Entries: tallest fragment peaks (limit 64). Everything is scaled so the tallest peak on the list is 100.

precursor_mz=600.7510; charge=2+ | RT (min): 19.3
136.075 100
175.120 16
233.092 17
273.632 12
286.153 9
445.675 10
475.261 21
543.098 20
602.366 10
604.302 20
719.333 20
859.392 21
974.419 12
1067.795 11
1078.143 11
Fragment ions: 175.120: y1 +R, 475.261: y4 +TAQ, 604.302: y5 +E, 719.333: y6 +D, 286.153: y2-NH3, 859.392: y8-CH4SO, 136.075: imm. Y
Best candidate: YNGM[+15.9949]DETAQR (confidence 90%)
Modified residues: oxidation on M4
Calculated monoisotopic mass: 1199.4877 Da
Bond coverage: 4 of 9
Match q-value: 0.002
Measured neutral mass: 1199.487 Da
Order not shown by the fragments: Y1-M4, T7-Q9

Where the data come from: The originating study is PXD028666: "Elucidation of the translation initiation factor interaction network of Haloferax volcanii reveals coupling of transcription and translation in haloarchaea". Sample species: Haloferax volcanii. Digestion enzyme: trypsin. Precursors were fragmented using HCD; instrument: LTQ Orbitrap Velos.